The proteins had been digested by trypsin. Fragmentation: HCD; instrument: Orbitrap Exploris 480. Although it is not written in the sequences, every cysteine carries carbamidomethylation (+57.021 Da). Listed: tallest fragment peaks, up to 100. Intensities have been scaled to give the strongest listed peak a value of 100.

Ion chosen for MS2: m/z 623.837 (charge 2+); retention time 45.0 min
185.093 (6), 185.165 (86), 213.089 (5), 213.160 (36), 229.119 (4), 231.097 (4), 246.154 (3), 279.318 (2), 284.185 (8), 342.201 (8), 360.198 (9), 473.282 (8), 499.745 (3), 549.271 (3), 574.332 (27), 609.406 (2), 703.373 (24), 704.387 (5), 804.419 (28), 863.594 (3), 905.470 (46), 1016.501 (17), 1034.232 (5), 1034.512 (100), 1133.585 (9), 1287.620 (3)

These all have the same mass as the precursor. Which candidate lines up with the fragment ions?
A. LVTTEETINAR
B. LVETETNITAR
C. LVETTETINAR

C; LVETTETINAR.

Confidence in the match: 99%
Peak assignments: 185.165: a2, 213.089: ET-H2O internal, 213.160: b2, 229.119: VE internal, 231.097: ET internal, 246.154: y2, 342.201: b3, 360.198: y3, 473.282: y4, 574.332: y5, 703.373: y6, 804.419: y7, 905.470: y8, 1016.501: y9-H2O, 1034.512: y9, 1133.585: y10